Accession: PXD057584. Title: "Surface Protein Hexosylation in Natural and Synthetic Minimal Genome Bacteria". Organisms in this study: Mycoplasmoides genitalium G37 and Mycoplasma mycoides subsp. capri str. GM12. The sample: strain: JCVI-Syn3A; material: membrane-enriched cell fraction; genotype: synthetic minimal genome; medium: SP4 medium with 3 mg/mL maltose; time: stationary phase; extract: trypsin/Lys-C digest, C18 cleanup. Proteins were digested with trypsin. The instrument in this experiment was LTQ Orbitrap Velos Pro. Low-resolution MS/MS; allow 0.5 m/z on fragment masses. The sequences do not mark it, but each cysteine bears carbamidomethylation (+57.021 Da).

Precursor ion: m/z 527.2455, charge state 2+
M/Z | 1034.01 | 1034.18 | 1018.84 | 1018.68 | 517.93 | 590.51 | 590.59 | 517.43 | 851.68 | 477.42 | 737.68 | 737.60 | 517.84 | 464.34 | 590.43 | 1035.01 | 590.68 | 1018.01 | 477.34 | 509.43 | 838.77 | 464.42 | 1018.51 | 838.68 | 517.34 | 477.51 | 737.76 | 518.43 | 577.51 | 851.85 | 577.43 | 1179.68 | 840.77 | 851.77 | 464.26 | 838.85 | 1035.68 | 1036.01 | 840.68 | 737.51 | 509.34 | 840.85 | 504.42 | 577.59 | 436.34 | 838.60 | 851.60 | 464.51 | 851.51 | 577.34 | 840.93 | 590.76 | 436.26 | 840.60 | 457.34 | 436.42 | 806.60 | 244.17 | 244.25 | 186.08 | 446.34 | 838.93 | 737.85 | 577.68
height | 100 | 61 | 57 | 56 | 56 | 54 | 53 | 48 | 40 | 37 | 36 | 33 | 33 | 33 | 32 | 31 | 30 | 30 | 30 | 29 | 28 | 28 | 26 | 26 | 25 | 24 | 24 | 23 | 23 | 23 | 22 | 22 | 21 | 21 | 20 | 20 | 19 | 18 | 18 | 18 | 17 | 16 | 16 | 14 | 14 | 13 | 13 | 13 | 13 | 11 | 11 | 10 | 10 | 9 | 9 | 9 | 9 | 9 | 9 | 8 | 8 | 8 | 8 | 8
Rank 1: DSNFINDTK
Match probability: 90%
Modifications: none | Theoretical neutral mass: 1052.4775 Da | Bond coverage: 5 of 8 | Protein: Ribonuclease 3 (rnc, Q6MTC9) | Position in protein: 148-156
Fragment ions: {"517.93": "prec-H2O 2+", "590.51": "y5", "851.68": "y7", "477.42": "y4", "737.68": "y6", "464.34": "b4", "577.51": "b5", "806.60": "b7", "446.34": "b4-H2O"}